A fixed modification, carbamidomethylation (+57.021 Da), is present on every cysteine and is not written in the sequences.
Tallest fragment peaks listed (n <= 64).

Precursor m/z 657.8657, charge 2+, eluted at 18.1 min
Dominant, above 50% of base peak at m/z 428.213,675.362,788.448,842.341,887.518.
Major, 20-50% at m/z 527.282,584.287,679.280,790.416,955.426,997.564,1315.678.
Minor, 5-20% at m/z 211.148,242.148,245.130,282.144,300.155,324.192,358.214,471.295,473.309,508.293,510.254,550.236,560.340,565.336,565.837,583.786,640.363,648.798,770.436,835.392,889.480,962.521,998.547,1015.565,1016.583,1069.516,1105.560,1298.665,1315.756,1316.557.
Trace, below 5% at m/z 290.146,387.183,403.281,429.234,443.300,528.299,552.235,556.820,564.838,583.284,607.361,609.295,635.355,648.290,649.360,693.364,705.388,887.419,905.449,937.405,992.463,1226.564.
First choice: DALQVLN(deam)SALAAK
Posterior probability: 99%
Elemental formula: C57H99N15O20
Precursor error: -1.7 ppm
Backbone bonds with an ion: 7 of 12
Protein: Acetolactate synthase (Amuc_1650, B2UM25)
Protein positions: 336-348
Organism: Akkermansia muciniphila
Observed mass: 1313.717 Da
Order not fixed by the main ion series: D1-A2, A9-K13
Assignments: 473.309 y5, 560.340 y6, 675.362 y7, 788.448 y8, 887.518 y9, 1015.565 y10, 508.293 y10^2, 564.838 y11^2, 300.155 b3, 428.213 b4, 527.282 b5, 640.363 b6, 770.436 y8-18, 997.564 y10-18, 998.547 y10-17, 282.144 b3-18, 510.254 b5-17, 649.360 precursor-17^2, 242.148 internal LQ

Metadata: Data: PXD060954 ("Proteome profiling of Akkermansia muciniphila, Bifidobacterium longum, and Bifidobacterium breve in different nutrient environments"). The sample was sourced from Akkermansia muciniphila ATCC BAA-835. Recorded for this sample: strain: ATCC BAA-835; treatment: monoculture; medium: BHI base medium; material: cell pellet; time: 24 h. Proteolysis: trypsin. Instrument | timsTOF Pro.